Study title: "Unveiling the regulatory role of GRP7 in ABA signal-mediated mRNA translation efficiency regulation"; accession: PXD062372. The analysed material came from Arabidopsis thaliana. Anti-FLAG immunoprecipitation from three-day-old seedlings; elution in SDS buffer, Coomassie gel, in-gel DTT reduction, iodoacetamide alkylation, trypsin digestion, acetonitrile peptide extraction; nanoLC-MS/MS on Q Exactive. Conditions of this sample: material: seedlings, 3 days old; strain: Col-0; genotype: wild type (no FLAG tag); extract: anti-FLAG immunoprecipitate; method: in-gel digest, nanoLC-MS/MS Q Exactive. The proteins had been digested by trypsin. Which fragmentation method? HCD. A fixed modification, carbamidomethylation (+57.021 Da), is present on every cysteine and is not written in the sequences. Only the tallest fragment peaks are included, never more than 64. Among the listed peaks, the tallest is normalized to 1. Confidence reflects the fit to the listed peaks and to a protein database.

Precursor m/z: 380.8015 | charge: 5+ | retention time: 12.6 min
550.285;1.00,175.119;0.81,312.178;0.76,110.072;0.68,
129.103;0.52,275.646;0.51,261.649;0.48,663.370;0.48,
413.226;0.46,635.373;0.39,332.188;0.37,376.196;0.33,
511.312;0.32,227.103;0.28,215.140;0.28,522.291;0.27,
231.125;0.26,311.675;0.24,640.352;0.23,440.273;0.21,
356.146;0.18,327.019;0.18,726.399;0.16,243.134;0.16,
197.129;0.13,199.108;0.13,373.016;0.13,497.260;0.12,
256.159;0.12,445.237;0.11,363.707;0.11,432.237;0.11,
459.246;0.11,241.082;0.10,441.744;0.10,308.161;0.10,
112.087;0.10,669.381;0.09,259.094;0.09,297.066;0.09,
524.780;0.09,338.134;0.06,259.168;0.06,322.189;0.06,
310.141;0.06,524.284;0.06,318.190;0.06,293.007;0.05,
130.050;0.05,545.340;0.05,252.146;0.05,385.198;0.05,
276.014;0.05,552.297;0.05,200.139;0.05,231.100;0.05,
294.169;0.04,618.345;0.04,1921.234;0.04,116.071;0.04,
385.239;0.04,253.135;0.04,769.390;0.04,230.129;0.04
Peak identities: 110.072 = imm H; 112.087 = imm R-NH3; 175.119 = y1; 199.108 = int. PE-CO; 200.139 = int. AK; 215.140 = int. EL-CO; 227.103 = int. PE; 231.100 = int. EE-CO; 241.082 = int. EE-H2O; 243.134 = int. EL; 256.159 = y4 2+; 259.094 = int. EE; 275.646 = b5 2+; 294.169 = y2-H2O; 311.675 = y5-H2O 2+; 312.178 = y2; 332.188 = b6 2+; 338.134 = int. PEE-H2O; 356.146 = int. PEE; 376.196 = y6-H2O 2+; 385.198 = y6 2+; 413.226 = b4; 440.273 = y3; 441.744 = y7 2+; 445.237 = b8 2+; 497.260 = y8-H2O 2+; 511.312 = y4; 522.291 = a5; 550.285 = b5; 635.373 = a6; 640.352 = y5; 663.370 = b6; 769.390 = y6
Possible identities:
1. RAGQHIPEELEEAKHR (99%)
Mass error: +0.0 ppm
Matched intensity: 73%
Backbone bonds with an ion: 11 of 15
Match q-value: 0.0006
Taxon: Arabidopsis thaliana
Precursor neutral mass: 1898.971 Da